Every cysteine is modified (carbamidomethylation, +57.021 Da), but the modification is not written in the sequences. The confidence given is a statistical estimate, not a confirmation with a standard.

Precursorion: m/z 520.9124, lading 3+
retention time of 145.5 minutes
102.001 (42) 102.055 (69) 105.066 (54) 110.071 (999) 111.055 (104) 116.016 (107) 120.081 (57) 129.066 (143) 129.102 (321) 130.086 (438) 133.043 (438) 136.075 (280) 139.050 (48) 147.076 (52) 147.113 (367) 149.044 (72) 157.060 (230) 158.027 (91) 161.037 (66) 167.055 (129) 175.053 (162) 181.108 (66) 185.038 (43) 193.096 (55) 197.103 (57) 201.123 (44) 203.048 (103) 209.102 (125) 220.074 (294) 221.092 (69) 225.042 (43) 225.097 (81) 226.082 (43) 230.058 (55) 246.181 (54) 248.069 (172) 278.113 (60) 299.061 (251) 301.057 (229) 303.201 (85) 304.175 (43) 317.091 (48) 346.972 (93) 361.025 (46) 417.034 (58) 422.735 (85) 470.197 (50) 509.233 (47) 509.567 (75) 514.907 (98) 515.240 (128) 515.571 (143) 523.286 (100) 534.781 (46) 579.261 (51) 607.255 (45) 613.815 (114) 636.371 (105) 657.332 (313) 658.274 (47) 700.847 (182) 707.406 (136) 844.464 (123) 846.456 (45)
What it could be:
  CSSSASHHALGYGVK (prob. 0.99)
Mods: only the fixed ones | Molecular formula: C65H101N21O22S | Precursor mass error: +0.2 ppm | Matched intensity: 67% | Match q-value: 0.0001 | Source protein: Bm5878 (Bm5878, A0A0H5S4B8) | Residues: 223-237
Peak identities: 110.071 imm(H) | 129.102 y1-H2O | 130.086 y1-NH3 | 133.043 a1 | 136.075 imm(Y) | 147.113 y1 | 181.108 internal HA-CO | 193.096 internal GY-CO | 197.103 internal SH-CO | 209.102 internal HA | 220.074 a2 | 221.092 internal GY | 225.097 internal SH | 230.058 b2-H2O | 246.181 y2 | 248.069 b2 | 278.113 internal GYG | 303.201 y3 | 317.091 b3-H2O | 422.735 y8²⁺ | 514.907 p-H2O³⁺ | 515.240 p-NH3³⁺ | 515.571 p-NH3³⁺ M+1 | 523.286 y5 | 534.781 y10²⁺ | 613.815 y12²⁺ | 636.371 y6 | 657.332 y13²⁺ | 658.274 b13²⁺ | 700.847 y14²⁺ | 707.406 y7 | 844.464 y8

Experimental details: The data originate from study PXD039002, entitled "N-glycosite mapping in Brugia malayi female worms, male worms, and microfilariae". The specimen is from Brugia malayi. The sample: material: whole worms; time: adult male; treatment: PNGase F deglycosylation in 18O water; extract: total tryptic peptides (no enrichment). For digestion, trypsin was used. Acquisition instrument: Q Exactive.